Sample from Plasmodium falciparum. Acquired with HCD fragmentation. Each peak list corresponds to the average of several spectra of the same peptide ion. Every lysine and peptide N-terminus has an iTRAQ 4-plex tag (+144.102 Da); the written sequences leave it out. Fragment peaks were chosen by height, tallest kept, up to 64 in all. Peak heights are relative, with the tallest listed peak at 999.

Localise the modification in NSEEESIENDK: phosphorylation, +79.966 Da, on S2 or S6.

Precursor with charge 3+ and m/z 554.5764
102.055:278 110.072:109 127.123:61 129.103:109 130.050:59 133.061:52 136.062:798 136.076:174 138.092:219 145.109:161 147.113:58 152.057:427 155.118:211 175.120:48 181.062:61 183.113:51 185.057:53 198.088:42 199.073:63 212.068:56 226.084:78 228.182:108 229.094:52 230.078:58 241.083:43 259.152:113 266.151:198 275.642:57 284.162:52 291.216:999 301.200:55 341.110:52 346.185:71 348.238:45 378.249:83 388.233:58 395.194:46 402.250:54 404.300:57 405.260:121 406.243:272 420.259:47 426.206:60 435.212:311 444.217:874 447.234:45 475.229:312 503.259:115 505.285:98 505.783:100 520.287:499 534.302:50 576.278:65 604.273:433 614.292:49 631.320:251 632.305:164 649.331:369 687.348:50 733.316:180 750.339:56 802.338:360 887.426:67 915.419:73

Checked against b3+ at 475.229, b4+ at 604.273 and b5+ at 733.316: S6 fits, no fit for S2. The modification resides on S6; written in full, NSEEES[Phospho]IENDK.

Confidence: 0.99
Ions assigned: {"y1+": 291.216, "y2+": 406.243, "y3+": 520.287, "y4+": 649.331, "b1+": 259.152, "b2+": 346.185, "b3+": 475.229, "b4+": 604.273, "b5+": 733.316, "y2-H2O+": 388.233, "y3-NH3+": 503.259, "y4-H2O+": 631.320, "y4-NH3+": 632.305, "b6-H3PO4+": 802.338, "b7-H3PO4+": 915.419, "a3+": 447.234, "a4+": 576.278, "internal-ND": 230.078, "immonium E": 102.055, "tag ion": 145.109}